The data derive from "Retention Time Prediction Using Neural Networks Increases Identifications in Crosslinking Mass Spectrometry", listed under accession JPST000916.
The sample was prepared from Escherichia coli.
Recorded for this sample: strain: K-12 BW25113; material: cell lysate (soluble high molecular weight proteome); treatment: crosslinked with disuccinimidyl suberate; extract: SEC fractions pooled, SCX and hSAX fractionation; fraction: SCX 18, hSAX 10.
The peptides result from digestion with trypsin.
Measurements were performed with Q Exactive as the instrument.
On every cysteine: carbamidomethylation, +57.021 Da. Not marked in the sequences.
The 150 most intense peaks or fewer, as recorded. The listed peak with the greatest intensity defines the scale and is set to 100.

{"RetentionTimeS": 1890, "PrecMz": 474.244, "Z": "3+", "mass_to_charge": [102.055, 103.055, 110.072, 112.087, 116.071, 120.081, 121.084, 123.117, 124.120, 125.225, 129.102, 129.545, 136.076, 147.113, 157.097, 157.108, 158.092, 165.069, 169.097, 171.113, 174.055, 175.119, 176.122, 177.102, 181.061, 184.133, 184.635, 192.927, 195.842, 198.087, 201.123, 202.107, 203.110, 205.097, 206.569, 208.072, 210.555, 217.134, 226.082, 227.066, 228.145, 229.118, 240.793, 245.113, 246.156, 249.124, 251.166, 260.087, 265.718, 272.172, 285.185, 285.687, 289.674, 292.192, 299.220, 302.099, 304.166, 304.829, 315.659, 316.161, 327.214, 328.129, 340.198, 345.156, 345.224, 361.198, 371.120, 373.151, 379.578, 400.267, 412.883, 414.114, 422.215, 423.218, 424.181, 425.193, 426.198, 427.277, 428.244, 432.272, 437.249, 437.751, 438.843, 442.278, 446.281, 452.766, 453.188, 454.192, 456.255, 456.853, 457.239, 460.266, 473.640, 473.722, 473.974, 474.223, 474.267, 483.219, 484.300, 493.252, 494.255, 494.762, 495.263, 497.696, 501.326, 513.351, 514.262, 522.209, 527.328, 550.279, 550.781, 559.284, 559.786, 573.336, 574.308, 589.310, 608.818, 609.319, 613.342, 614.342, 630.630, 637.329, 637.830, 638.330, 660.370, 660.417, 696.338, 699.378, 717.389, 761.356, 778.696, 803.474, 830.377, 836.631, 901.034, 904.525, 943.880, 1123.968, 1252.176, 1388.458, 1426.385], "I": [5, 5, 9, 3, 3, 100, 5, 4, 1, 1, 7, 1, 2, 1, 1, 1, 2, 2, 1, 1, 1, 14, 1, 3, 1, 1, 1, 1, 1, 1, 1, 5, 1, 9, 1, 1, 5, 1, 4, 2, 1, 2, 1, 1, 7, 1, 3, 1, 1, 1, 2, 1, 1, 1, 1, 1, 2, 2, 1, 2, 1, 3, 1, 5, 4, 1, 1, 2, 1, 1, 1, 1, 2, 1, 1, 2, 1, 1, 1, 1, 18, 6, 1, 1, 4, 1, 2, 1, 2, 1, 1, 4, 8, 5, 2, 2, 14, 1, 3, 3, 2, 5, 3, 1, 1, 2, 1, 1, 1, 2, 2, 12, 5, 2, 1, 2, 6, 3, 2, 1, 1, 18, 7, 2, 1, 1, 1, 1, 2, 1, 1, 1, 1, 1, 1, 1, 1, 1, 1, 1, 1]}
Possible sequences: no reliable match
Precursor neutral mass: 1419.710 Da